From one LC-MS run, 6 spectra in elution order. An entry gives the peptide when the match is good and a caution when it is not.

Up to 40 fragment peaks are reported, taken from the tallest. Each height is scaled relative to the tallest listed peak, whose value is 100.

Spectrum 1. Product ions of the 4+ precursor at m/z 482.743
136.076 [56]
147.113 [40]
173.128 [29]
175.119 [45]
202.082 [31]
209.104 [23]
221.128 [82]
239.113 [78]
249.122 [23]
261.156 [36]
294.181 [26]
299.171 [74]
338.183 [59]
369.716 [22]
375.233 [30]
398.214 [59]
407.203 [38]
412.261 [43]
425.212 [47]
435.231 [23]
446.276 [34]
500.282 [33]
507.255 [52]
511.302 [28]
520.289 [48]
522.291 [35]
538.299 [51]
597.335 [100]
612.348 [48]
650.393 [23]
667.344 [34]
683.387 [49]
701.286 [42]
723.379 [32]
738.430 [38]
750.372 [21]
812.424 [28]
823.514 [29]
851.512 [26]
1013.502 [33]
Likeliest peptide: THVSLETFSNEATLHNK
Match confidence: confident
Bonds covered: 13 of 16
Fragment annotation: {"y1": 147.113, "int(SN)": 202.082, "int(TF-CO)": 221.128, "b2": 239.113, "int(TF)": 249.122, "y2": 261.156, "b3": 338.183, "y3": 398.214, "b4-H2O": 407.203, "b4": 425.212, "y9++": 507.255, "y4": 511.302, "b5-H2O": 520.289, "b5": 538.299, "y5": 612.348, "b6": 667.344, "y6": 683.387, "b7-H2O": 750.372, "y7": 812.424, "y9": 1013.502}

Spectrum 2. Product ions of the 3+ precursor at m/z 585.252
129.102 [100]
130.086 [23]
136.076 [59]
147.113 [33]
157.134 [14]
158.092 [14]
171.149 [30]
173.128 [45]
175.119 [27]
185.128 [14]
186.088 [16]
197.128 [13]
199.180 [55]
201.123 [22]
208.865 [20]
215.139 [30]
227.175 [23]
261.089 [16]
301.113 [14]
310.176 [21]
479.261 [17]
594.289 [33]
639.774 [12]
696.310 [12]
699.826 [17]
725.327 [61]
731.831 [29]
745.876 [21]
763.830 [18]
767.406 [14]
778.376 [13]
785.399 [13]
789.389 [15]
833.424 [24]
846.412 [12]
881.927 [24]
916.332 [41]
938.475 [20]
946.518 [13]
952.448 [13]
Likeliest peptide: FGNHGC(+57.02)EGGLMDNAFK
Match confidence: probable
Bonds covered: 6 of 15
Source protein: Cathepsin L (PMEA_00015486, A0AAU9X2X2)
Position in protein: 547-562
Fragment annotation: {"y1-H2O": 129.102, "y1-NH3": 130.086, "y1": 147.113, "int(DNA)": 301.113, "y4": 479.261, "y5": 594.289, "y6": 725.327, "b9": 916.332, "y9": 952.448}

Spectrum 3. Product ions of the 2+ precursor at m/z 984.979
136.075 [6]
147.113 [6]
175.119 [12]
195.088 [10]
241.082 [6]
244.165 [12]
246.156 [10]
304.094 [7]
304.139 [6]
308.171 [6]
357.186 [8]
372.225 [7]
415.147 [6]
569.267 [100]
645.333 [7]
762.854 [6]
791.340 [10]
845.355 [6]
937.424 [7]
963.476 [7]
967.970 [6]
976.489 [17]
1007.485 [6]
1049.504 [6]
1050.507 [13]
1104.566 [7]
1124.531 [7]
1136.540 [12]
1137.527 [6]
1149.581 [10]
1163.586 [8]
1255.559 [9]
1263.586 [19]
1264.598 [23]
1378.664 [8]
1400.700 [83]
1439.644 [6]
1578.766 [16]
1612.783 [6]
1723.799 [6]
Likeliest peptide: AERPDPQATVTAVEEEAR
Match confidence: probable
Bonds covered: 4 of 17
Fragment annotation: {"y1": 175.119, "y2": 246.156, "b3": 357.186, "b5": 569.267, "y13": 1400.700, "y15": 1612.783, "b16": 1723.799}

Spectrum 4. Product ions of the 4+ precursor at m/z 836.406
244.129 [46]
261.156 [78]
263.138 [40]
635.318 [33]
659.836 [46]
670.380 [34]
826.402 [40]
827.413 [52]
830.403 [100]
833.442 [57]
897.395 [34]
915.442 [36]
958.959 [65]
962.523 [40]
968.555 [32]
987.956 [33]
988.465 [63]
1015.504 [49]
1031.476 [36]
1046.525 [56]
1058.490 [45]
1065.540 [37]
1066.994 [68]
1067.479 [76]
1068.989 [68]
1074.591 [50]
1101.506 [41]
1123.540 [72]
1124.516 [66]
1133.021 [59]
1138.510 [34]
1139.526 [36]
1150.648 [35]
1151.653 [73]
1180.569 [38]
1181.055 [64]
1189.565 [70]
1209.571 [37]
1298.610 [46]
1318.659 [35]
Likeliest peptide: SGVMLPANSDEIVLSSNC(+57.02)ENSAVTVNKEHLK
Match confidence: possible
Fragment annotation: {"b3": 244.129, "y12++": 670.380, "y16++": 915.442, "y17++": 958.959, "y8": 968.555, "y18++": 1015.504, "b11": 1101.506}

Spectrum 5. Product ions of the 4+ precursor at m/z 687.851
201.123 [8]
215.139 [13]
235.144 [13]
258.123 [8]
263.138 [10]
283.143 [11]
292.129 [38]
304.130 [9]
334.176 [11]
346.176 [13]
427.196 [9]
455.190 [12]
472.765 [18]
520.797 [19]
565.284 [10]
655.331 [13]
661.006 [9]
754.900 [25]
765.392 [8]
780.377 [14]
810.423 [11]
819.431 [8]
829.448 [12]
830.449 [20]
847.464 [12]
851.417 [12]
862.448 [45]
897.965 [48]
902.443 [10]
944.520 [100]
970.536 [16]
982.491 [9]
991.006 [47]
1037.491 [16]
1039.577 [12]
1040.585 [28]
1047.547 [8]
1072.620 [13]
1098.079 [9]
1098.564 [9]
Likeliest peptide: SGFYVTIWASQGGGQHKPPSELVFR
Match confidence: probable
Bonds covered: 11 of 24
Fragment annotation: {"int(VT)": 201.123, "int(TI)": 215.139, "int(YV-CO)": 235.144, "int(WA)": 258.123, "int(YV)": 263.138, "b3": 292.129, "a4": 427.196, "b4": 455.190, "y8++": 472.765, "y18+++": 661.006, "y14++": 754.900, "y15-NH3++": 810.423, "y7-H2O": 829.448, "y7-NH3": 830.449, "y7": 847.464, "y16++": 862.448, "y17++": 897.965, "y8": 944.520, "y18-NH3++": 982.491, "y18++": 991.006, "y19++": 1047.547, "y9": 1072.620, "y20++": 1098.079}

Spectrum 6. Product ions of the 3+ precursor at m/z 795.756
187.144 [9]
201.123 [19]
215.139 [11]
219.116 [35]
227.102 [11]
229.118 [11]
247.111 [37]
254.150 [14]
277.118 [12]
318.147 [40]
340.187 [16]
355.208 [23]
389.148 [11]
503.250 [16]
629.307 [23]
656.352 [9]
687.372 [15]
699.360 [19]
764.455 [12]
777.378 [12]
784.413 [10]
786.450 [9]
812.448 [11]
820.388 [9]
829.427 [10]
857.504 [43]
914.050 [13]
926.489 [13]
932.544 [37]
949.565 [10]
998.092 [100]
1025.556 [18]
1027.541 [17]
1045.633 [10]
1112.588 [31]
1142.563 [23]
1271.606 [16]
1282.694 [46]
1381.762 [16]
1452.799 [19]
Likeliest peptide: M(+15.99)VAPELYIAVGISGAIQHLAGMK
Match confidence: probable
Bonds covered: 10 of 22
Fragment annotation: {"a2": 219.116, "b2": 247.111, "b3-CH4SO": 254.150, "b3": 318.147, "int(PEL)": 340.187, "int(PELY)": 503.250, "y6": 656.352, "int(PELYIA)": 687.372, "y7": 784.413, "b7": 820.388, "y10": 1025.556, "y11": 1112.588, "y13": 1282.694, "y14": 1381.762, "y15": 1452.799}

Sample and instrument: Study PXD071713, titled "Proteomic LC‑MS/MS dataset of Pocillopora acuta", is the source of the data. The sample derives from Pocillopora acuta. Sample details: material: whole larvae (pool of 10); time: stage 4 settler. Proteolytic enzyme: trypsin. Spectra were recorded on Q Exactive HF using HCD fragmentation.